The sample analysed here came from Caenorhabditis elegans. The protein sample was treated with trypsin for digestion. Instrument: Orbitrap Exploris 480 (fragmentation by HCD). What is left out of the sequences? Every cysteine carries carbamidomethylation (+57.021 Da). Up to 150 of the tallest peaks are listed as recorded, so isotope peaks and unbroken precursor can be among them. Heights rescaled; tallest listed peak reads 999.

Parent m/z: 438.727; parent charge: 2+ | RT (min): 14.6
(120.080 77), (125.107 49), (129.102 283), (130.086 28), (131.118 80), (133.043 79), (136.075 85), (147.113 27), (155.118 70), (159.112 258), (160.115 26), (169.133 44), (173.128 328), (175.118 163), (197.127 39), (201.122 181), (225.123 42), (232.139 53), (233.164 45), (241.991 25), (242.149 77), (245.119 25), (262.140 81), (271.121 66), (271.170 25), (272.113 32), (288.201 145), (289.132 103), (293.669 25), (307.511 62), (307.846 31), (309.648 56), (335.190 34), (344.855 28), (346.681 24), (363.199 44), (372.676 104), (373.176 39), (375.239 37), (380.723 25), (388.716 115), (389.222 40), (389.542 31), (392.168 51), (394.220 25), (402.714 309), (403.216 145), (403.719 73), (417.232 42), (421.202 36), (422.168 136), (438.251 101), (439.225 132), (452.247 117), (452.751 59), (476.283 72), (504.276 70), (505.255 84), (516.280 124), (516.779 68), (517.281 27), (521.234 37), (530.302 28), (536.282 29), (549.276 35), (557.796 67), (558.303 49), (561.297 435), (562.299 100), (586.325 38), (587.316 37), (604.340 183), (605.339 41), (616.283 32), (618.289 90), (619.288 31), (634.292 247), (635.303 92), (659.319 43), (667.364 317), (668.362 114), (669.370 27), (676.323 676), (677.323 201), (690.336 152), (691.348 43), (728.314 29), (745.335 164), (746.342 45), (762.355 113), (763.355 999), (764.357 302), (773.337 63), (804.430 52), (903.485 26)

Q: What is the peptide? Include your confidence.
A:
1. LSDGSELR (confidence 99%)

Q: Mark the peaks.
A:
ion	m/z
a2+	173.128
y1+	175.118
b2+	201.122
y2+	288.201
y4+	504.276
y5+	561.297
y5+ 13C	562.299
y6+	676.323
y6+ 13C	677.323
y7+	763.355
y7+ 13C	764.357

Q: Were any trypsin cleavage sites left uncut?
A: It has none.

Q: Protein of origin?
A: Pyr_redox_2 domain-containing protein (wah-1, Q9U229), residues 492 to 499; the same sequence is also encoded elsewhere (other genes: 1).